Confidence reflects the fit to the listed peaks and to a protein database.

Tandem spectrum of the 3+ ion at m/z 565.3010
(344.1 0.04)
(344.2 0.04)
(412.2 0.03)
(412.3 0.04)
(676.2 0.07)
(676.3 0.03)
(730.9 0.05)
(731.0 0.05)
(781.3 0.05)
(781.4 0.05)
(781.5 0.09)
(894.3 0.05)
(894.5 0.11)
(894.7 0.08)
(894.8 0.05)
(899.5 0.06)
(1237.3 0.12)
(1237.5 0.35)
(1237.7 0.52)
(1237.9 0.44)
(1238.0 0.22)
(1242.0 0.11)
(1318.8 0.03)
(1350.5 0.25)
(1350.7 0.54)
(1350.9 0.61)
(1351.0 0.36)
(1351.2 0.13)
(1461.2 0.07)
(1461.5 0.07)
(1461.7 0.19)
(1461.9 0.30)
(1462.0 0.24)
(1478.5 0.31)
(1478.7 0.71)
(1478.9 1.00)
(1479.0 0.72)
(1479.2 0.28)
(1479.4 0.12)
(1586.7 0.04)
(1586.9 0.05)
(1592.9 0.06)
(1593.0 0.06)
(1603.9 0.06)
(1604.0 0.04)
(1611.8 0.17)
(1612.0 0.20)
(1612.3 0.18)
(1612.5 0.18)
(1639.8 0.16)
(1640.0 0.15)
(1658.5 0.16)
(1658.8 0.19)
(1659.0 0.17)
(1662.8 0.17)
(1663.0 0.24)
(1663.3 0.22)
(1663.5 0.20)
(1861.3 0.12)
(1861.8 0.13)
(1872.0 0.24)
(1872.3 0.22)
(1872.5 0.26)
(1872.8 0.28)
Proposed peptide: unknown
Measured neutral mass: 1692.881 Da

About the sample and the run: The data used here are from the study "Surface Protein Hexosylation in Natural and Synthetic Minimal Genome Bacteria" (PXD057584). The study's record names Mycoplasmoides genitalium G37 and Mycoplasma mycoides subsp. capri str. GM12. Protein digestion was performed with trypsin. Run on LTQ Orbitrap Velos Pro. Expect fragment mass errors of up to 0.5 m/z.